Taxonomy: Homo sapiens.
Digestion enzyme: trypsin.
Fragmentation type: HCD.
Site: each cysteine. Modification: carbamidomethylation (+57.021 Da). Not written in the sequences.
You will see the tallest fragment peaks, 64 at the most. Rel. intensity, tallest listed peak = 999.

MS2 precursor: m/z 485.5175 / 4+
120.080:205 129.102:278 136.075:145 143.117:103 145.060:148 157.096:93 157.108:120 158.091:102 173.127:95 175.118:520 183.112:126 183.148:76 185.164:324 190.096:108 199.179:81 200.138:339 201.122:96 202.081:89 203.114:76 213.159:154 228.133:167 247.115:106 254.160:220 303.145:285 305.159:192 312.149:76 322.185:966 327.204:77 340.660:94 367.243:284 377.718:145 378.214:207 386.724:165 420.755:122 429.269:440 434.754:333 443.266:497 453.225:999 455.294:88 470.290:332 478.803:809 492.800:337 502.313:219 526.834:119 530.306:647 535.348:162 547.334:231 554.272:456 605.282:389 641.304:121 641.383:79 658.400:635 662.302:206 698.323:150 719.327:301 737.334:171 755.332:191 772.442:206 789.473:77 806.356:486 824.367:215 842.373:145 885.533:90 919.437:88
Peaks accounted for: 175.118 (y1), 322.185 (y2), 453.225 (y3), 554.272 (y4), 641.304 (y5), 698.323 (y6), 842.373 (y8), 254.160 (b2), 367.243 (b3), 530.306 (b4), 658.400 (b5), 772.442 (b6), 386.724 (b6²⁺), 885.533 (b7), 443.266 (b7²⁺), 492.800 (b8²⁺), 157.108 (y1-H2O), 158.091 (y1-NH3), 305.159 (y2-NH3), 312.149 (y5-H2O²⁺), 340.660 (y6-H2O²⁺), 737.334 (y7-H2O), 824.367 (y8-H2O), 377.718 (b6-H2O²⁺), 378.214 (b6-NH3²⁺), 434.754 (b7-NH3²⁺), 502.313 (a4), 145.060 (internal-SG), 173.127 (internal-LS-CO), 183.112 (internal-LS-H2O), 185.164 (internal-IV-CO), 200.138 (internal-NI-CO), 201.122 (internal-LS), 202.081 (internal-SGG), 213.159 (internal-IV), 228.133 (internal-NI), 455.294 (internal-KNIV), 120.080 (Imm-F), 136.075 (Imm-Y)
Peptide: RPLYKNIVLSGGSTMFR
Certainty: 0.99
Runners-up: none in contention
Modifications: none; Chemical formula: C87H143N25O23S; Calculated monoisotopic mass: 1938.0509 Da; Mass error: -5.2 ppm; Protein match: Actin-related protein 3 (ACTR3, P61158); Location: 313-329; Taxon: Homo sapiens